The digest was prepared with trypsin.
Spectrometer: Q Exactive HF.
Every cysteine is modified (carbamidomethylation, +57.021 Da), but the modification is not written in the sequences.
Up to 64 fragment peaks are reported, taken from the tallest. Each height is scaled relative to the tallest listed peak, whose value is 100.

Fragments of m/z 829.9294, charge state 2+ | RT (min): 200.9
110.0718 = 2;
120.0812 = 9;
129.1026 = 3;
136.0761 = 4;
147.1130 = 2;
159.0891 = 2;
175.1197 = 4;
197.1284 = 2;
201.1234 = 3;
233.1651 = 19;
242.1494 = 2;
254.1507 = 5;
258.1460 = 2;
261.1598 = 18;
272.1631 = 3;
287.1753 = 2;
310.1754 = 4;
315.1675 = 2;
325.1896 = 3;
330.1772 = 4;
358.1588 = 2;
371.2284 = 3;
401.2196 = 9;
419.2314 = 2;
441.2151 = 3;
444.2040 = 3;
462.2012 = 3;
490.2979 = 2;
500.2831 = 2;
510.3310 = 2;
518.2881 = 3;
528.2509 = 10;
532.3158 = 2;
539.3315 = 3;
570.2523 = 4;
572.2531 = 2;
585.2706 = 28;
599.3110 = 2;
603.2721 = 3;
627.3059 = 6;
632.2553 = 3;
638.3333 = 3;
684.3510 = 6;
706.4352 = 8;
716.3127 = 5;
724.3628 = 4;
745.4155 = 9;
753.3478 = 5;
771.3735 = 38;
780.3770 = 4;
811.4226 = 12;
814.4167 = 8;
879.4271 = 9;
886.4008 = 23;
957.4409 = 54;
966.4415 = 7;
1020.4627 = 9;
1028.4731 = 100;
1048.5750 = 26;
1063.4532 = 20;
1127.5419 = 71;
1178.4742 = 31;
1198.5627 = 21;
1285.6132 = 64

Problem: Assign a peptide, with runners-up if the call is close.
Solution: LFLSAVAADSVGSMYK - 0.99

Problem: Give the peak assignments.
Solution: 120.0812 [imm(F)], 129.1026 [y(1)-H2O+], 136.0761 [imm(Y)], 147.1130 [y(1)+], 201.1234 [internal LS], 233.1651 [a(2)+], 242.1494 [internal AVA], 254.1507 [internal LSA-H2O], 258.1460 [internal SAV], 261.1598 [b(2)+], 272.1631 [internal LSA], 310.1754 [y(2)+], 371.2284 [internal LSAV], 419.2314 [internal FLSA], 441.2151 [y(3)+], 528.2509 [y(4)+], 532.3158 [b(5)+], 585.2706 [y(5)+], 771.3735 [y(7)+], 886.4008 [y(8)+], 957.4409 [y(9)+], 1028.4731 [y(10)+], 1127.5419 [y(11)+], 1198.5627 [y(12)+], 1285.6132 [y(13)+]

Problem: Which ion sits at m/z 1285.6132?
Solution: You are looking at y(13)+ at m/z 1285.6132, which corresponds to the last 13 residues (SAVAADSVGSMYK), charge 1+.

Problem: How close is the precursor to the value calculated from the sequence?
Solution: With a calculated m/z of 829.9265, the error comes to +3.4 ppm.

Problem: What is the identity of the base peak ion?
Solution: That peak, m/z 1028.4731, is y(10)+: the last 10 residues (AADSVGSMYK), charge 1+.

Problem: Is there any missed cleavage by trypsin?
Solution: Zero missed sites.